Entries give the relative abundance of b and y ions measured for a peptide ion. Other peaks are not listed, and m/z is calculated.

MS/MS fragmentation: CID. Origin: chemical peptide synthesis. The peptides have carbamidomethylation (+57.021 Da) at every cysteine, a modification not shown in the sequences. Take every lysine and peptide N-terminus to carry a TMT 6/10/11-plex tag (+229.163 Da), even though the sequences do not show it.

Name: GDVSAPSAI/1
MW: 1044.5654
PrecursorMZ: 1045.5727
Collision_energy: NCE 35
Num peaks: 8
387.2238 1 y(4)
402.2186 32 b(2)
501.2870 19 b(3)
588.3190 52 b(4)
659.3562 100 b(5)
756.4089 4 b(6)
843.4410 16 b(7)
914.4781 41 b(8)

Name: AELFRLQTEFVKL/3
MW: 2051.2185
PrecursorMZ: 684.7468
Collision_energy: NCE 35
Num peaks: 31
245.1835 4 y(2) 2+
301.2073 13 b(1)
423.7554 20 b(5) 2+
430.2499 33 b(2)
480.2974 7 b(6) 2+
483.2971 4 y(6) 2+
489.3598 58 y(2)
543.3340 38 b(3)
544.3267 24 b(7) 2+
547.3264 7 y(7) 2+
588.4282 44 y(3)
594.8505 13 b(8) 2+
603.8684 7 y(8) 2+
659.3718 100 b(9) 2+
690.4024 16 b(4)
732.9061 24 b(10) 2+
735.4966 67 y(4)
755.4532 13 y(10) 2+
782.4402 40 b(11) 2+
811.9952 78 y(11) 2+
846.5035 18 b(5)
864.5392 27 y(5)
876.5165 49 y(12) 2+
959.5876 4 b(6)
965.5869 24 y(6)
1093.6455 9 y(7)
1188.6938 2 b(8)
1206.7295 16 y(8)
1317.7365 4 b(9)
1464.8048 2 b(10)
1563.8733 7 b(11)

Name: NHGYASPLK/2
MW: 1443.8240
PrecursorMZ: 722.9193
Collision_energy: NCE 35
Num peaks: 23
344.2131 31 b(1)
372.7445 2 y(5) 2+
376.2757 47 y(1)
386.7006 2 b(5) 2+
430.2166 3 b(6) 2+
454.2762 7 y(6) 2+
478.7430 5 b(7) 2+
481.2720 21 b(2)
482.7869 4 y(7) 2+
489.3598 12 y(2)
538.2935 23 b(3)
551.3163 10 y(8) 2+
586.4125 100 y(3)
673.4446 62 y(4)
701.3568 69 b(4)
744.4817 43 y(5)
772.3940 28 b(5)
859.4260 19 b(6)
907.5450 25 y(6)
956.4788 4 b(7)
964.5665 57 y(7)
1069.5629 19 b(8)
1101.6254 31 y(8)